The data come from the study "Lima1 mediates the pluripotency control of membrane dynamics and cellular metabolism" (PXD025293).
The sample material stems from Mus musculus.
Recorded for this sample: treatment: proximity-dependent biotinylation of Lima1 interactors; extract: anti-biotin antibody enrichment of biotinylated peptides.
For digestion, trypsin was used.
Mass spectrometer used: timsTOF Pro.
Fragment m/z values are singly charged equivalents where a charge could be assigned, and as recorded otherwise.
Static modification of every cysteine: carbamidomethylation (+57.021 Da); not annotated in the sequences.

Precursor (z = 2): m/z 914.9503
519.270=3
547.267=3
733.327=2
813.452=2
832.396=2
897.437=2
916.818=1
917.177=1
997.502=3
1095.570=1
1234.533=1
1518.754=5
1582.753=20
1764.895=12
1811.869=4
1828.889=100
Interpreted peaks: 997.502 -> y8, 1582.753 -> y13, 547.267 -> b4, 733.327 -> b6 +GE, 832.396 -> b7 +V, 1518.754 -> y13-CH4SO, 519.270 -> a4, 1828.889 -> precursor
Possible sequences:
1) FVHYGEVTNDFIM[+15.9949]LK 90%
Mods: oxidation on M13; Formula: C85H125N19O24S; Monoisotopic mass: 1827.8866 Da; Precursor mass error: -0.3 ppm; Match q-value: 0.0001; Observed mass: 1827.886 Da; Residues the ladder does not order: F1-V2, H3-Y4, G5-E6, T8-K15